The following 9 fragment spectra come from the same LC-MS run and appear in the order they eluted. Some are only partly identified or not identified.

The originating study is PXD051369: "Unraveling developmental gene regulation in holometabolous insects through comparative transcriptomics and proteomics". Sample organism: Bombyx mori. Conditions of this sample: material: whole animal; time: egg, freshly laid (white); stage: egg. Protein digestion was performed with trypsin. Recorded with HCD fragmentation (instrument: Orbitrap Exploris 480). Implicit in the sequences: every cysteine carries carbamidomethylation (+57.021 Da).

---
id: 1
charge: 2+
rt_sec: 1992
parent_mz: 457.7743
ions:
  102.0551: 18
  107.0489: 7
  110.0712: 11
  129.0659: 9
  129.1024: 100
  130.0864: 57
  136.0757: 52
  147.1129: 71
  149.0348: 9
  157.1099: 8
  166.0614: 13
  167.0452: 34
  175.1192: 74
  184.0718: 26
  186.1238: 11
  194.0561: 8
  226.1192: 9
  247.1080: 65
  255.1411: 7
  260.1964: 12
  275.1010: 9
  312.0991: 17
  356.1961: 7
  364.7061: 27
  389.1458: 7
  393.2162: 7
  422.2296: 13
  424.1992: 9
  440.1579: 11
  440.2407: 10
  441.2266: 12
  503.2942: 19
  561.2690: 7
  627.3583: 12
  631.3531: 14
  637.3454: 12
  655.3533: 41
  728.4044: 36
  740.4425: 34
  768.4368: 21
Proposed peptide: RPGGLSSLK
Conf.: 0.90
Organism: Bombyx mori
Explained peaks:
129.1024 → y1-H2O
130.0864 → y1-NH3
147.1129 → y1
260.1964 → y2
627.3583 → a7
637.3454 → b7-H2O
655.3533 → b7
740.4425 → y8-H2O
768.4368 → b8

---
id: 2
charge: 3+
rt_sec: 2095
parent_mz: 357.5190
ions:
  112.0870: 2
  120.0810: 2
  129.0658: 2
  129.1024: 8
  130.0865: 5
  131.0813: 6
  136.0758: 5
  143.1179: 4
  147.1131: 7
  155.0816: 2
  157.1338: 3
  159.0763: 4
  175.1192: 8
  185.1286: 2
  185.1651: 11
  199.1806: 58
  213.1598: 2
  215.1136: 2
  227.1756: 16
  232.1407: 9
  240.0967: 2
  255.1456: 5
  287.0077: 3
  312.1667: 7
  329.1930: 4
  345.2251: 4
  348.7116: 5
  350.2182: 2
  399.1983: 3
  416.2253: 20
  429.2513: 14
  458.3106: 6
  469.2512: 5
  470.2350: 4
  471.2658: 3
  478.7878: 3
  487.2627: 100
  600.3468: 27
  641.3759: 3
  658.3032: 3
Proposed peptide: VAELSGHMAR
Conf.: 0.60
Next best: ERGGGREGPR - 0.05
More than one peptide fits the precursor and some of the fragments.
Explained peaks for the leading candidate:
112.0870 → immonium R-NH3
143.1179 → a2
175.1192 → y1
658.3032 → y6
Likely interfering peptide: LLASGPR (2+, m/z 357.22): b2 227.1756, y3 329.1930, y4 416.2253, y5 487.2627, y6 600.3468

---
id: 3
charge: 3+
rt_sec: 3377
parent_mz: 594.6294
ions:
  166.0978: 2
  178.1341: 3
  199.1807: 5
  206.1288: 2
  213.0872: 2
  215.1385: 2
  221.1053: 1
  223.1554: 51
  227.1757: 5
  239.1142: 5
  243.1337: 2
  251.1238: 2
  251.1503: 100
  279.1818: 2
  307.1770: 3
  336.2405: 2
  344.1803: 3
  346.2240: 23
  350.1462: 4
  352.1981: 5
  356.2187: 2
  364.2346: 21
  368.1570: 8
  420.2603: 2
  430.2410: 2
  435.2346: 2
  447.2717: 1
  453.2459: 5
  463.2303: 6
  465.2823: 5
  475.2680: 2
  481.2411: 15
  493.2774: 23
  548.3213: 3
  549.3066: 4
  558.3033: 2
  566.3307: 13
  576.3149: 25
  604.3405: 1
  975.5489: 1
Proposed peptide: LELGPHSSGGGDASSVVGR
Conf.: 0.60
Explained peaks:
215.1385 → a2
243.1337 → b2
356.2187 → b3
481.2411 → y11²⁺
604.3405 → y6

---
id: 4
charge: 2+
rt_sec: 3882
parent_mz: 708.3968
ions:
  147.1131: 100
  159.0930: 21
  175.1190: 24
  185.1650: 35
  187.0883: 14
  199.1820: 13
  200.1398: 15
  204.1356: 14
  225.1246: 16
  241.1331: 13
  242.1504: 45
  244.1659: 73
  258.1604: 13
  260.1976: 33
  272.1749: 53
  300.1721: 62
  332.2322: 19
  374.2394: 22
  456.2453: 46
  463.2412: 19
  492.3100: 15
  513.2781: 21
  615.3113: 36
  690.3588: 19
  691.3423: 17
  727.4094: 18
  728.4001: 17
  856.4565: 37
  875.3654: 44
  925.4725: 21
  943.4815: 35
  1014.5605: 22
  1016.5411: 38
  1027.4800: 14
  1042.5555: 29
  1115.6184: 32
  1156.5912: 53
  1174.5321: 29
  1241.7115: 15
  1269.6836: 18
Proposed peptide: TRLEDLQSVNLK
Conf.: 0.99
Explained peaks:
147.1131 → y1
241.1331 → b2-NH3
258.1604 → b2
260.1976 → y2
374.2394 → y3
463.2412 → b8-H2O²⁺
615.3113 → b5
728.4001 → b6
856.4565 → b7
925.4725 → b8-H2O
943.4815 → b8
1014.5605 → a9
1042.5555 → b9
1156.5912 → b10
1269.6836 → b11

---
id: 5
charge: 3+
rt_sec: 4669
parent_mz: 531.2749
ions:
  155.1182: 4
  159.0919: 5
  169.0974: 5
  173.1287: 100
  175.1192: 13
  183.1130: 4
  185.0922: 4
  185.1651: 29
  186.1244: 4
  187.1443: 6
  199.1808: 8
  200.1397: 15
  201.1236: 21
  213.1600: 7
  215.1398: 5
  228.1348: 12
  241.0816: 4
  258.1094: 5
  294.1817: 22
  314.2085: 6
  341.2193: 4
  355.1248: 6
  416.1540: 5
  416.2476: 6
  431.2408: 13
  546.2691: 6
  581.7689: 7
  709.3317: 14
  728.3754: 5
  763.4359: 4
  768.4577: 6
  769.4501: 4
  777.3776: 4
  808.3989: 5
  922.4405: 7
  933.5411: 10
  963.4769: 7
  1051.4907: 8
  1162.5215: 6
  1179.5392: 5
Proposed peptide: SILVQENVYDHFK
Conf.: 0.99
Organism: Bombyx mori
Explained peaks:
173.1287 → a2
183.1130 → b2-H2O
185.1651 → internal-LV-CO
200.1397 → internal-VQ-CO
201.1236 → b2
213.1600 → internal-LV
228.1348 → internal-VQ
258.1094 → internal-QE
294.1817 → y2
314.2085 → b3
341.2193 → internal-LVQ
416.1540 → internal-YDH
431.2408 → y3
546.2691 → y4
581.7689 → y9-NH3²⁺
709.3317 → y5
808.3989 → y6
922.4405 → y7
1051.4907 → y8
1162.5215 → y9-NH3
1179.5392 → y9

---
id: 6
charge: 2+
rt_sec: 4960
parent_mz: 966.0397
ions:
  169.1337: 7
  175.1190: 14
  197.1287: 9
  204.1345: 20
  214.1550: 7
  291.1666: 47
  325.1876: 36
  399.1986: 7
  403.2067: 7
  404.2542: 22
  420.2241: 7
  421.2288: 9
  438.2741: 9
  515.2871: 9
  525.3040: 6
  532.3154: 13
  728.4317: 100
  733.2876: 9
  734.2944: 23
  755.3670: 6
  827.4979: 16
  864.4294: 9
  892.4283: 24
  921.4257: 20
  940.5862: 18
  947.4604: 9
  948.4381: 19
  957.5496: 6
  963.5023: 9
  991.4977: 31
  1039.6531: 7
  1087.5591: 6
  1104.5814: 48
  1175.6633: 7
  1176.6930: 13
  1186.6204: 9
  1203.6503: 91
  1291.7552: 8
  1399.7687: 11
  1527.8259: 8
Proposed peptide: VGQNLQDHVLVPVQISGK
Conf.: 0.99
Organism: Bombyx mori
Explained peaks:
169.1337 → internal-VP-CO
197.1287 → internal-VP
204.1345 → y2
291.1666 → y3
325.1876 → internal-PVQ
399.1986 → b4
404.2542 → y4
438.2741 → internal-PVQI
515.2871 → y5-NH3
525.3040 → internal-PVQIS
532.3154 → y5
728.4317 → y7
755.3670 → b7
827.4979 → y8
864.4294 → a8
892.4283 → b8
940.5862 → y9
963.5023 → a9
991.4977 → b9
1039.6531 → y10
1087.5591 → b10-NH3
1104.5814 → b10
1186.6204 → b11-NH3
1203.6503 → b11
1399.7687 → b13
1527.8259 → b14

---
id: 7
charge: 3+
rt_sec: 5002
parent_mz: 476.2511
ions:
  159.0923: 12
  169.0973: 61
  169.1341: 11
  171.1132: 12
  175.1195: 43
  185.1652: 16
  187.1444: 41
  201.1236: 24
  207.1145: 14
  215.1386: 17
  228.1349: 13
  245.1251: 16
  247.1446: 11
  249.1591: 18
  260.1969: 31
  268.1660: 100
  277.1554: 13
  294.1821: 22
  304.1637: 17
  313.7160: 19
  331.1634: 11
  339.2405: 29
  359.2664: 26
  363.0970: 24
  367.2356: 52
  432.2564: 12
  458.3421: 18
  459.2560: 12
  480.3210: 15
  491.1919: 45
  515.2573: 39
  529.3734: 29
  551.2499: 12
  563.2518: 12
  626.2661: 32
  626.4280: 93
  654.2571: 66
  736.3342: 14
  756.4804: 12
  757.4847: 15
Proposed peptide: KSDCYFPAVVLK
Conf.: 0.99
Organism: Bombyx mori
Explained peaks:
260.1969 → y2
268.1660 → internal-PAV
313.7160 → y6²⁺
331.1634 → b3
359.2664 → y3
363.0970 → internal-SDC
367.2356 → internal-PAVV
458.3421 → y4
480.3210 → internal-PAVVL
491.1919 → b4
529.3734 → y5
626.2661 → a5
626.4280 → y6
654.2571 → b5
756.4804 → y7-NH3

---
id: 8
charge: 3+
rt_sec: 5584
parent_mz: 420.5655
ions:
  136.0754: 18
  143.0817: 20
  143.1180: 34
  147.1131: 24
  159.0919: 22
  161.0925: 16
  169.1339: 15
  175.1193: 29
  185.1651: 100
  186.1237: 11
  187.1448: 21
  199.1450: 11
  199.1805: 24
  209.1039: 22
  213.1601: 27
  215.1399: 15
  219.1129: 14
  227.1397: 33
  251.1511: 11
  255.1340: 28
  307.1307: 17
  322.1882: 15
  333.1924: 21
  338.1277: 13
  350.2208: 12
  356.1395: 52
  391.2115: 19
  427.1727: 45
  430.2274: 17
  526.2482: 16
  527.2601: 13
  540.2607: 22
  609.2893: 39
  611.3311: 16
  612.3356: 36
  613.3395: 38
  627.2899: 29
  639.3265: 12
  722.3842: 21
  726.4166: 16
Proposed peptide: STIVHLFEWK
Conf.: 0.90
Organism: Bombyx mori
Explained peaks:
147.1131 → y1
159.0919 → immonium W
161.0925 → a2
333.1924 → y2
430.2274 → y6²⁺
722.3842 → y5

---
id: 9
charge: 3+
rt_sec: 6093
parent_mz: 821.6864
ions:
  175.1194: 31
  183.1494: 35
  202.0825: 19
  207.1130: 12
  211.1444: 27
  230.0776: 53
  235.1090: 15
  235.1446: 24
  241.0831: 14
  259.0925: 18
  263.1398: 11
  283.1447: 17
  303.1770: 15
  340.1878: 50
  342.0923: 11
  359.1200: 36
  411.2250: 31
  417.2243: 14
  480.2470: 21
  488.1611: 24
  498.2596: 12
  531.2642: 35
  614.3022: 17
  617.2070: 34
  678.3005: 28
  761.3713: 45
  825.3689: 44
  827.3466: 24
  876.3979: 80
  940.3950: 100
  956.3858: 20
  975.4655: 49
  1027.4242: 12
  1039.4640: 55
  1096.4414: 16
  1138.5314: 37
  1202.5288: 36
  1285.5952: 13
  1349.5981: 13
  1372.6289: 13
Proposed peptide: NDEEEPLEASFYVDFM(+15.99)NNQR
Conf.: 0.99
Explained peaks:
175.1194 → y1
183.1494 → internal-PL-CO
202.0825 → a2
207.1130 → internal-SF-CO
211.1444 → internal-PL
230.0776 → b2
235.1090 → internal-SF
235.1446 → internal-YV-CO
241.0831 → internal-EE-H2O
259.0925 → internal-EE
263.1398 → internal-YV
303.1770 → y2
340.1878 → internal-EPL
342.0923 → b3-NH3
359.1200 → b3
411.2250 → internal-PLEA
417.2243 → y3
488.1611 → b4
498.2596 → internal-PLEAS
531.2642 → y4
614.3022 → y5-CH4SO
617.2070 → b5
678.3005 → y5
761.3713 → y6-CH4SO
825.3689 → y6
827.3466 → b7
876.3979 → y7-CH4SO
940.3950 → y7
956.3858 → b8
975.4655 → y8-CH4SO
1027.4242 → b9
1039.4640 → y8
1096.4414 → b10-H2O
1138.5314 → y9-CH4SO
1202.5288 → y9
1285.5952 → y10-CH4SO
1349.5981 → y10
1372.6289 → y11-CH4SO